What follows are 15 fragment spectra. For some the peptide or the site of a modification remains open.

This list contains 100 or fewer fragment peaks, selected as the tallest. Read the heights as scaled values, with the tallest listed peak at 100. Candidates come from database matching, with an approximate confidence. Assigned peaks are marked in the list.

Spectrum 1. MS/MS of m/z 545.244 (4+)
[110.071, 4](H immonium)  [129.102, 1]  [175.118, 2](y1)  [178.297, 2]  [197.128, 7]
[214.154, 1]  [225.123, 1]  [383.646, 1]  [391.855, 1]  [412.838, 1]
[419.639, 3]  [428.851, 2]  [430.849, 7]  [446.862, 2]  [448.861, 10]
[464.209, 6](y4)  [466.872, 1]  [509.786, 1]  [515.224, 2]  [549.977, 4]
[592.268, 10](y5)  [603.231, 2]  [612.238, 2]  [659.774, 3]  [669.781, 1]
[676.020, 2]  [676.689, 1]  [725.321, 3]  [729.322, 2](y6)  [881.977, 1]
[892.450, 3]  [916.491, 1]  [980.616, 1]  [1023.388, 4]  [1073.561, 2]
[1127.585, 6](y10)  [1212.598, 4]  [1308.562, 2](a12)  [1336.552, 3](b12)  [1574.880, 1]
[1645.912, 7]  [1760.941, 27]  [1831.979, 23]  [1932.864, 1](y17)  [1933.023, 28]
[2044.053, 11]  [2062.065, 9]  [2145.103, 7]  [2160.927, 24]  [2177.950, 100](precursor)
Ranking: {"NMDPLNDNVATLLHQSSDR with a calcium ion in place of two protons (+37.947 Da); the site is not settled": "weak, 40%", "something unlisted": "weak, 60%"}

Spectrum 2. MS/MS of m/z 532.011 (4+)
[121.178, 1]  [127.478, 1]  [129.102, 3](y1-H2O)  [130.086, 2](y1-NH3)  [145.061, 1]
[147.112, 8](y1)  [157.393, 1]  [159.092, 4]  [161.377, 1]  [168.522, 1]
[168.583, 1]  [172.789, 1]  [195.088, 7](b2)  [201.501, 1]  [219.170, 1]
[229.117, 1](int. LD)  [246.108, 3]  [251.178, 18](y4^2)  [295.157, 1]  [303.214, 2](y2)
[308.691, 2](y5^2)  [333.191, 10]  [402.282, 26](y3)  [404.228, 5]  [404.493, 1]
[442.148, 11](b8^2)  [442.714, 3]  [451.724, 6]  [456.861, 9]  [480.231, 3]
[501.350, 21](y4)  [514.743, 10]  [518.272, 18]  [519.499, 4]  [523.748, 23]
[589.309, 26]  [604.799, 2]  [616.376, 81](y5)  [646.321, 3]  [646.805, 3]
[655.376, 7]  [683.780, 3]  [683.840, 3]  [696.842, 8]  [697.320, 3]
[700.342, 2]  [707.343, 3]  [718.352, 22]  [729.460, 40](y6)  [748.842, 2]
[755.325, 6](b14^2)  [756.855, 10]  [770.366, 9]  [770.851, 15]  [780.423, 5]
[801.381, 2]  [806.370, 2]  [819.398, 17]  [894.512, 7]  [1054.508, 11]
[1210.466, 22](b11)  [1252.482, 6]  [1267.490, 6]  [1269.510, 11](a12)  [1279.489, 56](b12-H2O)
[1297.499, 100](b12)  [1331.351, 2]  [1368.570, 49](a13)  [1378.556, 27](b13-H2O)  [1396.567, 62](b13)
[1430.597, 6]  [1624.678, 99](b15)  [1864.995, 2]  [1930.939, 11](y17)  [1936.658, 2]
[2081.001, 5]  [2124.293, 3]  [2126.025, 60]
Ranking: {"GHYTEGAELVDSVLDVVRK and a calcium ion in place of two protons (+37.947 Da), position not fixed by the fragments": "strong, 90%"}

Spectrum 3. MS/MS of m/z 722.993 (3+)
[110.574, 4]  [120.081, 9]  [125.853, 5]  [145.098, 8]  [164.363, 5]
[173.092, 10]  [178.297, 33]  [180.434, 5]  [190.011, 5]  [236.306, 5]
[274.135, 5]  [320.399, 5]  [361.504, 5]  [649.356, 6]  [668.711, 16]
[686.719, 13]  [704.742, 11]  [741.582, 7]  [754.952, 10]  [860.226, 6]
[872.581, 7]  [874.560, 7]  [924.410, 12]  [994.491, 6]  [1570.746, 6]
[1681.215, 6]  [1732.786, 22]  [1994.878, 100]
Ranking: no peptide assigned

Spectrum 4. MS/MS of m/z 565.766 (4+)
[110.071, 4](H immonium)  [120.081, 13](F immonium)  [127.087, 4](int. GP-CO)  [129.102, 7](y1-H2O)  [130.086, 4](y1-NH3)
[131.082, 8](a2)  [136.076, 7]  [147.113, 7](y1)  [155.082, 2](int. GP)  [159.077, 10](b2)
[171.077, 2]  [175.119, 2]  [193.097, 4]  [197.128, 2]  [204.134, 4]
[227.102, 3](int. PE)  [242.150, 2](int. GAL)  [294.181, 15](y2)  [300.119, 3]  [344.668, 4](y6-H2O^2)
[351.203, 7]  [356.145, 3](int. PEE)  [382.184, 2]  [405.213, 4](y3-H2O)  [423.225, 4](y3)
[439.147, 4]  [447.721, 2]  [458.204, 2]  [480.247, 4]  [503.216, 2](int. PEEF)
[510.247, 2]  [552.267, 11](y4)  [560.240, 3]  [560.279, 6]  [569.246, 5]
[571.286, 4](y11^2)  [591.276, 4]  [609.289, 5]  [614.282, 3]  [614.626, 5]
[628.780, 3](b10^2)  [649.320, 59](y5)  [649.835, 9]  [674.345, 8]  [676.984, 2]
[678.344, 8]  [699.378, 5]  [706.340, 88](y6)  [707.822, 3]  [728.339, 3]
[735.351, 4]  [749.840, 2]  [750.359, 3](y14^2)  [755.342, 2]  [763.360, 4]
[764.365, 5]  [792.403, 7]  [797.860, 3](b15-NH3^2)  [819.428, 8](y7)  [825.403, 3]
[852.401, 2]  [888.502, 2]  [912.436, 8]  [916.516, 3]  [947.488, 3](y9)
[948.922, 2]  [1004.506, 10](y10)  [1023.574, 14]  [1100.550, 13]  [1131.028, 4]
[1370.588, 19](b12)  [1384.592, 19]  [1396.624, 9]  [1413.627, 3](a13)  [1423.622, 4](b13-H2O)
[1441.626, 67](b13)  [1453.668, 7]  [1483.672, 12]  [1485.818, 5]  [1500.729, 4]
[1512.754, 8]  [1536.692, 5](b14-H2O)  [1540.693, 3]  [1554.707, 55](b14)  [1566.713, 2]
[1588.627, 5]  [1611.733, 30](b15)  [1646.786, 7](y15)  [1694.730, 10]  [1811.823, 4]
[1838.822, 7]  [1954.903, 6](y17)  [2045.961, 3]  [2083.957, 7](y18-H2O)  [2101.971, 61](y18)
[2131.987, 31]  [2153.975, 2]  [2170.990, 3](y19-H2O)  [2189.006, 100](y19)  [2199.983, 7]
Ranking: {"ASFNH[+57.0215]FDKDHGGALGPEEFK": "weak, 45%", "[+57.0215]-ASFNHFDKDHGGALGPEEFK": "very weak, 10%", "something unlisted": "weak, 45%"}
Too few site-determining ions to place the modification firmly.

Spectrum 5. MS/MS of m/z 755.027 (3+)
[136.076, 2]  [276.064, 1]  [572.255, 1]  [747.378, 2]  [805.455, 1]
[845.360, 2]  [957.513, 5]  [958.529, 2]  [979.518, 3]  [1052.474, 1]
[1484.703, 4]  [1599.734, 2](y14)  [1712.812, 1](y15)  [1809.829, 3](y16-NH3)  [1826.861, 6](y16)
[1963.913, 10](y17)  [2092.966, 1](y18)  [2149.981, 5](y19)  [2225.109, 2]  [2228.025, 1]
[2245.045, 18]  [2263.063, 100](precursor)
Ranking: {"LGEHNIEVLEGNEQFINAAK with a calcium ion in place of two protons (+37.947 Da) (unlocalised)": "weak, 40%", "something unlisted": "weak, 60%"}

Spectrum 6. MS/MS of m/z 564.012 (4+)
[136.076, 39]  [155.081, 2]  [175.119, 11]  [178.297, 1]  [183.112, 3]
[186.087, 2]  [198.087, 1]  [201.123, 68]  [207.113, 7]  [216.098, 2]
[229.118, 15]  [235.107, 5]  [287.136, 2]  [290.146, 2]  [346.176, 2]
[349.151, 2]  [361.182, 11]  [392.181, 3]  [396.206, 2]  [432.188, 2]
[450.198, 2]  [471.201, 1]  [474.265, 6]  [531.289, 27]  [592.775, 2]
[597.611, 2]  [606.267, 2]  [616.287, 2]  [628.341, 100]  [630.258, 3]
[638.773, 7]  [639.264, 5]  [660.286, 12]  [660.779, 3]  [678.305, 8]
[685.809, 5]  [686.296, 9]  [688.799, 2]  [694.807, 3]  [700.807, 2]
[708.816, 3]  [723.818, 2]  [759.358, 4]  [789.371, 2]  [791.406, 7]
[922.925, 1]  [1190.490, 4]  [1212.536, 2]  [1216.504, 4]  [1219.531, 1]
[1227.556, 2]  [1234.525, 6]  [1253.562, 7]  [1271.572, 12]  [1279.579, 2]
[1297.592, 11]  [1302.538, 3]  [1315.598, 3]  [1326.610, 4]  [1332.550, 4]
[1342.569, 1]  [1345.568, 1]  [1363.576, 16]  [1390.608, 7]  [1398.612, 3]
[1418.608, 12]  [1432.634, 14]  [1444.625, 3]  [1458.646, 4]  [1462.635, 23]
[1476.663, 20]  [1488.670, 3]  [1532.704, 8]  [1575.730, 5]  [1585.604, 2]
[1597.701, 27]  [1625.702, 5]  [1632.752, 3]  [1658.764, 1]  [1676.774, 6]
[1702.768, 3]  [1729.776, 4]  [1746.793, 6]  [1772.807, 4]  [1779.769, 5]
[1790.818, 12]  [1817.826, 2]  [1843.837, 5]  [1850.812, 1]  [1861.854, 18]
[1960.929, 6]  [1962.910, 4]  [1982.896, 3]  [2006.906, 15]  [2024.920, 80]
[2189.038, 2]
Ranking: unassigned

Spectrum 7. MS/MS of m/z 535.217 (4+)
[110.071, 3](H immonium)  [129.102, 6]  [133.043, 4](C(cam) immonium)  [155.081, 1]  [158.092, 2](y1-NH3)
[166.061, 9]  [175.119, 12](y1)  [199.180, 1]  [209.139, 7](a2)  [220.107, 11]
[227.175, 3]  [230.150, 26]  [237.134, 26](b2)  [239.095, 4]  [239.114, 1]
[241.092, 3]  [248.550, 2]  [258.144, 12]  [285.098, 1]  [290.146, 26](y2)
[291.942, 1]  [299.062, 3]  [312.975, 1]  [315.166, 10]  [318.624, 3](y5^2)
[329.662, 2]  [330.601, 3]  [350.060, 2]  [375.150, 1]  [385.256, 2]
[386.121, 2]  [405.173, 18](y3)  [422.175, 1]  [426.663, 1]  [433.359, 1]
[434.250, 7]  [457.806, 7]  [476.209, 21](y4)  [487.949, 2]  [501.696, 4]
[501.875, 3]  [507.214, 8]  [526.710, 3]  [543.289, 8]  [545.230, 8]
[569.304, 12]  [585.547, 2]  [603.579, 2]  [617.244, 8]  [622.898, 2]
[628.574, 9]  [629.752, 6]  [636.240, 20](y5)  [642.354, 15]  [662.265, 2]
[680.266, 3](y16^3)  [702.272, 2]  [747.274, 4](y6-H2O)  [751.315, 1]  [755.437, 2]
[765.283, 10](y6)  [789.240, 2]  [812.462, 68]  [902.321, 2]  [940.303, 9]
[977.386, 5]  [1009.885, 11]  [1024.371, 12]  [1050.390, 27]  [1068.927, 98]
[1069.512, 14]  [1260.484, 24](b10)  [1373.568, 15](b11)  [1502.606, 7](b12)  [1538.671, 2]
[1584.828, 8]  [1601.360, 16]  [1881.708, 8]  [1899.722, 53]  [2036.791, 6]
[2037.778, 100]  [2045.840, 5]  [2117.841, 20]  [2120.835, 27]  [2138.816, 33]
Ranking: {"VHKEC[+57.0215]C[+57.0215]HGDLLEC[+57.0215]ADDR + an aluminium ion in place of three protons (+23.958 Da) (site open)": "strong, 90%"}

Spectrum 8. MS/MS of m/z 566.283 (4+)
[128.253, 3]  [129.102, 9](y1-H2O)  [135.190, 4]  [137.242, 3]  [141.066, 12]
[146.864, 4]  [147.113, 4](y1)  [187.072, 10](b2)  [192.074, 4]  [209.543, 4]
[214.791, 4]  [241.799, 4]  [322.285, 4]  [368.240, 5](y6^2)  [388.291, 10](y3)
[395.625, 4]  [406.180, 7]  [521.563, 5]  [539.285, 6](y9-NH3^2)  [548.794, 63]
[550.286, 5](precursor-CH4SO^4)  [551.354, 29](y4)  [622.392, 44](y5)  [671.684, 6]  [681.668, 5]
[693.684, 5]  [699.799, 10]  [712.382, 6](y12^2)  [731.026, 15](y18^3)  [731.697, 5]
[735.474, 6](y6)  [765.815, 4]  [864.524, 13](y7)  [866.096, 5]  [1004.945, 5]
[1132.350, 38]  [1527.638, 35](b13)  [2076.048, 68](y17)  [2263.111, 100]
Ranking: {"ADLEM[+15.9949]QIESLTEELAYLKK, carrying a sodium ion in place of a proton (+21.982 Da) at an undetermined site": "strong, 90%"}

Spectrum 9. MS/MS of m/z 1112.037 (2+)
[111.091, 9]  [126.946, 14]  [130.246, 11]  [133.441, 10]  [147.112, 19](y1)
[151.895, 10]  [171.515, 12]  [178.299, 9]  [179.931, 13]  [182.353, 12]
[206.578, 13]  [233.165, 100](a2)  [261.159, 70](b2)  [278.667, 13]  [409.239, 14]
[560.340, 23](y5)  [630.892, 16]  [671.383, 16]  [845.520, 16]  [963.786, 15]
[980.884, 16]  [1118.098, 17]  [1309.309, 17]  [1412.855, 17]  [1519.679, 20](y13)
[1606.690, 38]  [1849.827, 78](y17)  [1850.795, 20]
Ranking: {"FIIGSVSEDNS[+27.9949]EDEISNLVK": "very weak, 30%", "something unlisted": "moderate, 70%"}

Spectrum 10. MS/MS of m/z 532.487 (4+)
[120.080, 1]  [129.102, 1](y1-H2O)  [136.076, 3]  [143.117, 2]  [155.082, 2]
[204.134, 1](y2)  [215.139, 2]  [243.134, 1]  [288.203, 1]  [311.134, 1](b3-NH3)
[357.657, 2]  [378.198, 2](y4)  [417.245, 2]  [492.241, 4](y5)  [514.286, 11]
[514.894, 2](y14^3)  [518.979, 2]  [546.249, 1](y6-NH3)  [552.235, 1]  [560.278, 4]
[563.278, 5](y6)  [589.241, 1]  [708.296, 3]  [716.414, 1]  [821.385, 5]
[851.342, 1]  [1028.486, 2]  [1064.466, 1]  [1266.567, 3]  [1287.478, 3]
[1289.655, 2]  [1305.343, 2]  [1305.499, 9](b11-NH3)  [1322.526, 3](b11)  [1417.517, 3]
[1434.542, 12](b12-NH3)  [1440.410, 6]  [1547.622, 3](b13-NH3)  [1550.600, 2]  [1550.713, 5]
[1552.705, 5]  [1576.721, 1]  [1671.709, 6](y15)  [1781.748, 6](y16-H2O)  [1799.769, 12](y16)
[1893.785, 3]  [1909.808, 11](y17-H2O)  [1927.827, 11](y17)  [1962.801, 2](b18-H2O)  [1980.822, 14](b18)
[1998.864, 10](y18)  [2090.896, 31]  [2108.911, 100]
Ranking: {"QAQQERDELADEIANSSGK with a calcium ion in place of two protons (+37.947 Da); the site is not settled": "strong, 90%"}

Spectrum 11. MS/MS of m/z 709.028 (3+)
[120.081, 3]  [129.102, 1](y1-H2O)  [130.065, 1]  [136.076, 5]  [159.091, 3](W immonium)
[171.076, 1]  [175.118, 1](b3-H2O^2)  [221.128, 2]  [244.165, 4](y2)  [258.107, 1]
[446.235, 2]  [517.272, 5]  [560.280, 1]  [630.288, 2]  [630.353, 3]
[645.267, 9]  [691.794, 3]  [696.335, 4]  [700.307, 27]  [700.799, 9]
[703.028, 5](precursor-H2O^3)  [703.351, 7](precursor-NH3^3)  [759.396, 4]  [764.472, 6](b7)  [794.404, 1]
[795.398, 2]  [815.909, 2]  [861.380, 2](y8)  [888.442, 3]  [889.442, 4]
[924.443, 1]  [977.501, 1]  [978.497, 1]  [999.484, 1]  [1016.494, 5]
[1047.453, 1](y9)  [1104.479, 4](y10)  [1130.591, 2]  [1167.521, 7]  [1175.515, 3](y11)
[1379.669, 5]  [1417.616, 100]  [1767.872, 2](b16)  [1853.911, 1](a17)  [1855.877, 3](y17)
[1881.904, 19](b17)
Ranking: {"RIPVQAVWAGWGHASENPK, carrying a sodium ion in place of a proton (+21.982 Da) at an undetermined site": "weak, 40%", "something unlisted": "weak, 60%"}

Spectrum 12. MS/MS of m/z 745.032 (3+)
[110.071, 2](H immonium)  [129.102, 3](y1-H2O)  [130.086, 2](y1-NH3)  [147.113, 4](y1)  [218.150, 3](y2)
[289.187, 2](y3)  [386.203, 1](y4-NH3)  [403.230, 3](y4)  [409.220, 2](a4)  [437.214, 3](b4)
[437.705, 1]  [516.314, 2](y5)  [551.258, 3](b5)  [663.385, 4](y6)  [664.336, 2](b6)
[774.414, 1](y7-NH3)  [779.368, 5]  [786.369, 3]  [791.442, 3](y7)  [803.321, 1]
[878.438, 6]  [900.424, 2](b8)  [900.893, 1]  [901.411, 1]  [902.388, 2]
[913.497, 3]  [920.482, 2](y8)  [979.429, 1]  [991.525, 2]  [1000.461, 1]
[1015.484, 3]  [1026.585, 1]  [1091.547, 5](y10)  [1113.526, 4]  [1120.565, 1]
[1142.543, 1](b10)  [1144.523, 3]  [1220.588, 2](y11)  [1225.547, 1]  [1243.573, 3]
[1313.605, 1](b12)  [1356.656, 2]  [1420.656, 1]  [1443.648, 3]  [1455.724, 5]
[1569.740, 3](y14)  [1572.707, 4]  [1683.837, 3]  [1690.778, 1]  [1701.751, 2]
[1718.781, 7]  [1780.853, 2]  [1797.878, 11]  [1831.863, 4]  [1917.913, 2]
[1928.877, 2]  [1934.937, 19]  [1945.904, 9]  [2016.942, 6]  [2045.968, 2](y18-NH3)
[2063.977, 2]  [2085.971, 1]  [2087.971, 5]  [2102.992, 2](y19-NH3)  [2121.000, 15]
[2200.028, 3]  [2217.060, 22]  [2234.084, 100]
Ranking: {"LGEHNIDVLEGNEQFINAAK + a sodium ion in place of a proton (+21.982 Da) (site open)": "strong, 90%"}

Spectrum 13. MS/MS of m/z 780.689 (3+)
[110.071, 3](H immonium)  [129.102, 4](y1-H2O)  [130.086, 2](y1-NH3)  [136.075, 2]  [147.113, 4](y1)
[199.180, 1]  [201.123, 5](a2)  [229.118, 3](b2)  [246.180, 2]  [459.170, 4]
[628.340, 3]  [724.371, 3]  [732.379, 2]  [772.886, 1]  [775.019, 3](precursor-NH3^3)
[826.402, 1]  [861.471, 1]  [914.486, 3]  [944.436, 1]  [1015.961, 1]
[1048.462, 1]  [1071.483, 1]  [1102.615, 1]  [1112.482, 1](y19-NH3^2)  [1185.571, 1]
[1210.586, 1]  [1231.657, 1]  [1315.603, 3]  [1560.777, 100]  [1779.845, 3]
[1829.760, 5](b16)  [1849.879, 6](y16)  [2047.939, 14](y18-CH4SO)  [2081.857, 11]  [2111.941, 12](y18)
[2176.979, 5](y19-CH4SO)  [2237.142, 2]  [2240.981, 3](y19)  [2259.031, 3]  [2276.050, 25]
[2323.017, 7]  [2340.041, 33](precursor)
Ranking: {"VEDM[+15.9949]AELTC[+57.0215]LNEASVLHNLK plus a calcium ion in place of two protons (+37.947 Da), site not determined": "weak, 40%", "something unlisted": "weak, 60%"}

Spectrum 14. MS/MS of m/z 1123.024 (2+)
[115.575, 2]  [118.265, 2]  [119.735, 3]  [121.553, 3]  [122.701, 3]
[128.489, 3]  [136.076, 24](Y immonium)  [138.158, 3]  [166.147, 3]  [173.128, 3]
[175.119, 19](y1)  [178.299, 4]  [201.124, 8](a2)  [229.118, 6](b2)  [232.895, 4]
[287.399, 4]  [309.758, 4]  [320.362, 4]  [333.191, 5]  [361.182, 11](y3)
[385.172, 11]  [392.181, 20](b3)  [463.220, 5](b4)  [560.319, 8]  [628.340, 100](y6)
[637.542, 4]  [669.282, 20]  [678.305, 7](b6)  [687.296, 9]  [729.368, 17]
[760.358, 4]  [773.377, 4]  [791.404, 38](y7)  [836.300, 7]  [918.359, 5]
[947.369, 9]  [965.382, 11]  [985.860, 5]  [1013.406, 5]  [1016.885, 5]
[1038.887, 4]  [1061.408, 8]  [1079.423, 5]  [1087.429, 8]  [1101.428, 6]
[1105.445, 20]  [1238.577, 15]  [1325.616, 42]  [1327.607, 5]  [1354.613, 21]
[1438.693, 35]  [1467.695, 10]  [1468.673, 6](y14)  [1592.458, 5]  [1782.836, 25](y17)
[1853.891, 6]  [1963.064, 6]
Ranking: {"DLYANTVLS[+27.9949]GGSTM[+15.9949]YPGIADR": "very weak, 10%", "DLYANTVLSGGS[+27.9949]TM[+15.9949]YPGIADR": "very weak, 10%", "DLYANTVLSGGST[+27.9949]M[+15.9949]YPGIADR": "very weak, 10%", "something unlisted": "moderate, 70%"}
Too few site-determining ions to place the modification firmly.

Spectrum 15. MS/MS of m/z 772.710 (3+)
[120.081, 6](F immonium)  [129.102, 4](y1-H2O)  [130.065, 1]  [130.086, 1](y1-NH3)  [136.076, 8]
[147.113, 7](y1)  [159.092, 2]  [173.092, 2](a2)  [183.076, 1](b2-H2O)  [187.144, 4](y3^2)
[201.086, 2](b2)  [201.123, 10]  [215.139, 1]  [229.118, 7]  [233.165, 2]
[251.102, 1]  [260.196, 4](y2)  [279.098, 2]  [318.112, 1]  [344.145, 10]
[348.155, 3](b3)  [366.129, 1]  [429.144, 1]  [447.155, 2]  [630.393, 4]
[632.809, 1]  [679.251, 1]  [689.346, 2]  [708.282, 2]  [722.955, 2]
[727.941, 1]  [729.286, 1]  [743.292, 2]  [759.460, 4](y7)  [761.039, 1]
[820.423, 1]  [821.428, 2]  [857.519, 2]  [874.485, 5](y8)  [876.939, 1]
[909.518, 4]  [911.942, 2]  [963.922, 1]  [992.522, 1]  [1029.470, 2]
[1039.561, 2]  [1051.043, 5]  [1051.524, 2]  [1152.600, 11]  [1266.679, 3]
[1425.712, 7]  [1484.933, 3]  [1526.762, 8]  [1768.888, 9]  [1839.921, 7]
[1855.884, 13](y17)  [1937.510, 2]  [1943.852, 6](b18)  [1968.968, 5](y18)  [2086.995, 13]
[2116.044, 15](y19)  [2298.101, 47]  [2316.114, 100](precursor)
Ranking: {"EAFLNTEDKGDSLDSVEALIK and a sodium ion in place of a proton (+21.982 Da), position not fixed by the fragments": "weak, 40%", "something unlisted": "weak, 60%"}

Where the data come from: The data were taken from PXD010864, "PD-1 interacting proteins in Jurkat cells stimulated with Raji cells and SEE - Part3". Material from Homo sapiens was analysed. Affinity purification-mass spectrometry of Twin-Strep-tagged PD-1 expressed in Jurkat T cells to define the PD-1 interactome after contact with Raji B cells, with or without PD-L1 and the superantigen SEE. Cells were lysed before or 2 and 5 min after contact, with untagged PD-1 Jurkat cells as specificity controls, in three biological replicates. The runs here are peak lists from data-dependent runs used for spectral library building. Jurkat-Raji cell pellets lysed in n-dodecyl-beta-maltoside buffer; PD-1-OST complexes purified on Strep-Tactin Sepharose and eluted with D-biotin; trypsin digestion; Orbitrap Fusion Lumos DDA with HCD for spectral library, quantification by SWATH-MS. The digestion used trypsin. The experiment used Orbitrap Fusion Lumos as its mass spectrometer. Fragment m/z values are singly charged equivalents where a charge could be assigned, and as recorded otherwise.